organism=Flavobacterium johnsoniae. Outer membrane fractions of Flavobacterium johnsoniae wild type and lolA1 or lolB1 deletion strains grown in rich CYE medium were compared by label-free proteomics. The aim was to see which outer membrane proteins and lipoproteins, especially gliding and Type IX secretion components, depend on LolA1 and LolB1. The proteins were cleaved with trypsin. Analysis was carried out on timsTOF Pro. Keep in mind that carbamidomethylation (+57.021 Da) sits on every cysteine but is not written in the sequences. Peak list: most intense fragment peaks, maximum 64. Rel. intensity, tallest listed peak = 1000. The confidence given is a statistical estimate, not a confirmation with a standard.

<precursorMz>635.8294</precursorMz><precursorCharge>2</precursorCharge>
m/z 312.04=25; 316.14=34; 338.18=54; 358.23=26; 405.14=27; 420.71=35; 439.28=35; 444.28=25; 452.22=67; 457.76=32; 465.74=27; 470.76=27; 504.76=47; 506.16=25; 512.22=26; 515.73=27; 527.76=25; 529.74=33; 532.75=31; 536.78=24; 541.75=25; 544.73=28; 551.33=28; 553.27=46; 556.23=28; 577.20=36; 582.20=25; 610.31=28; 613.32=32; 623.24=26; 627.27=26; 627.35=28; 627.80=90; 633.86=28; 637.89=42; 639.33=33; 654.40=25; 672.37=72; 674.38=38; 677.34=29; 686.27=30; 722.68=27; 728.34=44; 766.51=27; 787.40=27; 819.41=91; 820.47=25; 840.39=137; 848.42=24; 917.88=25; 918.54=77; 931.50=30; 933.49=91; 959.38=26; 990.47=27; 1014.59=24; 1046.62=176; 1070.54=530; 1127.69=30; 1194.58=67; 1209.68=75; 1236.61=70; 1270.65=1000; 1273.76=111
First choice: SIHNFEPITGR, strong, 95%
Modifications: none | Formula: C56H87N17O17 | Calculated monoisotopic mass: 1269.6466 Da | Precursor mass error: -1.8 ppm | Explained intensity: 45% | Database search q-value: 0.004 | Residues whose order the peaks leave open: S1-I2, P7-R11
Explained peaks:
- 338.18: b3
- 452.22: b4
- 672.37: y6
- 728.34: b6
- 933.49: y8
- 1070.54: y9
- 1270.65: p